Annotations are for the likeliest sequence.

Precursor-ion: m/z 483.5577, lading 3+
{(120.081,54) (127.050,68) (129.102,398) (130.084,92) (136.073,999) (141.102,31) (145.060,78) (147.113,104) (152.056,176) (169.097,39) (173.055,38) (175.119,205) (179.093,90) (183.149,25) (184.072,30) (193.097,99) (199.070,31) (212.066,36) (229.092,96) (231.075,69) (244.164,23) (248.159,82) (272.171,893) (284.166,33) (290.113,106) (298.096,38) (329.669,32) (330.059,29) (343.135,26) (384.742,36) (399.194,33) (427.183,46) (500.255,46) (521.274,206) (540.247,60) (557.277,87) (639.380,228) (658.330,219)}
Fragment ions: 147.113 -> y1 +K, 248.159 -> y2 +T, 521.274 -> y4 +C(+57.02)L, 658.330 -> y5 +H, 329.669 -> y5²⁺, 500.255 -> y8²⁺ +NNI, 557.277 -> y9²⁺ +N, 173.055 -> b2 +DG, 129.102 -> y1-H2O, 130.084 -> y1-NH3, 145.060 -> a2, 343.135 -> internal NNN, 136.073 -> imm Y
Best candidate: DGYNNNIHC(+57.02)LTK, probability 99%
Calculated mass: 1447.6514 Da | Error: -0.1 ppm | Bond coverage: 7 of 11 | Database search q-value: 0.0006 | Protein: Nck-associated protein 1-like (NCKAP1L, P55160) | Position in protein: 1024-1035 | Residues whose order the peaks leave open: D1-G2, N5-I7, C9-L10

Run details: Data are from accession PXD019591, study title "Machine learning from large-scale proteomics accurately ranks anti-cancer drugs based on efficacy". Sample species: Homo sapiens. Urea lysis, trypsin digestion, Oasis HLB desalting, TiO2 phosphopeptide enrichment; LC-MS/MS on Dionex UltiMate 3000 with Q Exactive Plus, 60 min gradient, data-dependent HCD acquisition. The sample: material: cancer cell line. Protease used: trypsin. The measurements were made on Q Exactive Plus.